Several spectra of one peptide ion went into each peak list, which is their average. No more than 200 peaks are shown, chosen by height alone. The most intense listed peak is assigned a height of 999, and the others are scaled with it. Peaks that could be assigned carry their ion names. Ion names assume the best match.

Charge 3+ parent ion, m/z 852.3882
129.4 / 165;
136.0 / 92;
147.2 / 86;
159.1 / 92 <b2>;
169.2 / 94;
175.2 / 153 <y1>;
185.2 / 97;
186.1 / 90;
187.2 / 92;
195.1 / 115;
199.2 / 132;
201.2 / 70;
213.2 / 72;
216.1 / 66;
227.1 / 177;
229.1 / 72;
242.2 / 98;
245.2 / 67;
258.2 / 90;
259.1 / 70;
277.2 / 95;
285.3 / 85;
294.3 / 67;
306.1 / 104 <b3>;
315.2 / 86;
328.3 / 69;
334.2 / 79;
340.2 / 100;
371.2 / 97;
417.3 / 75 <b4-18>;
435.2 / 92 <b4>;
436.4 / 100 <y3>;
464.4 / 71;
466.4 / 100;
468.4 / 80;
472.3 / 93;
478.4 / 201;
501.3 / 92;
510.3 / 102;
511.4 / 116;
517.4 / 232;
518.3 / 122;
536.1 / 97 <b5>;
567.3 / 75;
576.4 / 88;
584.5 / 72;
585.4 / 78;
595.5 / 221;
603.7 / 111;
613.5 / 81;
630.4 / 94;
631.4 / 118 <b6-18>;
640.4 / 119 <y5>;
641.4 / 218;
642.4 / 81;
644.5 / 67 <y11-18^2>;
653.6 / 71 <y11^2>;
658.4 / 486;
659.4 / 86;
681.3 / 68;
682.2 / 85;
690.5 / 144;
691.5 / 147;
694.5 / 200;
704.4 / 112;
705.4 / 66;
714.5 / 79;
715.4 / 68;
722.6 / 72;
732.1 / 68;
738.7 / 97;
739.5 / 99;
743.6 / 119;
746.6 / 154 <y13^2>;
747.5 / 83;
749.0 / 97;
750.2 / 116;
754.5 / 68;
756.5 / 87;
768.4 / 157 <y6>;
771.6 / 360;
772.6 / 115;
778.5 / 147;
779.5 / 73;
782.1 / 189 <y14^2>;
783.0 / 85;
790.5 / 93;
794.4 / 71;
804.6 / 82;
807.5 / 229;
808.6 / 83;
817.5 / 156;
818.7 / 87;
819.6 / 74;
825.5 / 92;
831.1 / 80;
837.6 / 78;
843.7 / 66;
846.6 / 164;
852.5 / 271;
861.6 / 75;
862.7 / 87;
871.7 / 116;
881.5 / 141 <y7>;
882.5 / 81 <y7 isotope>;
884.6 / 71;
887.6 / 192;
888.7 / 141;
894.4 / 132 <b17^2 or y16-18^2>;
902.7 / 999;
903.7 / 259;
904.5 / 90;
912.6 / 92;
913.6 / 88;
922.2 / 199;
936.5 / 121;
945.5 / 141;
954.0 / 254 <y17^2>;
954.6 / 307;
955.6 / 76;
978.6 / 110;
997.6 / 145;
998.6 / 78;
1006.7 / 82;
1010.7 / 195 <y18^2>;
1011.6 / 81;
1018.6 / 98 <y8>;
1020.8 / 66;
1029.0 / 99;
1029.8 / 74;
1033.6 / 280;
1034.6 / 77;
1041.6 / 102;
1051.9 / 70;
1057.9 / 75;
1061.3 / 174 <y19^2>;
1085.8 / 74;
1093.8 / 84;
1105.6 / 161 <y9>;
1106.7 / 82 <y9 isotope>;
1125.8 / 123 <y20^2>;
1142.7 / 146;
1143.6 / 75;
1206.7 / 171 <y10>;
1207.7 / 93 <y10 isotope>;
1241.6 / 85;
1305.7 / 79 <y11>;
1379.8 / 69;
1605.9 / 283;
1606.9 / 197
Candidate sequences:
* TGM[Oxidation]ETLTNEAGEVTSHLQGM[Oxidation]FNR [99%]
Mods: oxidation on M3 and oxidation on M20 | Elemental formula: C104H167N31O40S2 | Explained intensity: 18% | Backbone bonds with an ion: 16 of 22 | Protein: Flap endonuclease 1 (FEN1, B4FHY0)

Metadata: Sample source (organism): Zea mays. The spectra were recorded with HCD fragmentation. Expect fragment mass errors of up to 0.5 m/z.